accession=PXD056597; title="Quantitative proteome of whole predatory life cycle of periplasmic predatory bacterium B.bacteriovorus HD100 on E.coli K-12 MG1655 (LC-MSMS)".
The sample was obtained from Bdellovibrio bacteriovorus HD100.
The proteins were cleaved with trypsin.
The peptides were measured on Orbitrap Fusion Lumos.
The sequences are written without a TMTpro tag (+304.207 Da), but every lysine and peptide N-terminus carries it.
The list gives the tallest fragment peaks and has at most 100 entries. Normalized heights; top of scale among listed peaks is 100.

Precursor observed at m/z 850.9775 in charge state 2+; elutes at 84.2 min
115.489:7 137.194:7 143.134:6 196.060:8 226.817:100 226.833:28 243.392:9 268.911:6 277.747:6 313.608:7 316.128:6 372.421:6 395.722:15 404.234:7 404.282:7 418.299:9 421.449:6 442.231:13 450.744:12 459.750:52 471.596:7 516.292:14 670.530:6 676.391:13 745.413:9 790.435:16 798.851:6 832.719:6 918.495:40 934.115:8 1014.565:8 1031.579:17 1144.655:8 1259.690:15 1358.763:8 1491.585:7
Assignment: INGSNQILDVINP
Est. probability: 99%
Elemental formula: C68[13C]7H126N18[15N]2O24 | Precursor mass error: -1.5 ppm | Share of listed intensity explained: 29% | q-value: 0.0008 | Protein match: Uncharacterized protein (Bd1357, Q6MNA3) | Protein positions: 90-102 | Taxon: Bdellovibrio bacteriovorus | Neutral mass: 1699.940 Da | Order taken from the database: N2-S4, I11-P13
Peak identities:
418.299  b1
442.231  int. DVIN
676.391  b4
790.435  b5
918.495  b6
1014.565  b7-NH3
1031.579  b7
1144.655  b8
1259.690  b9
1358.763  b10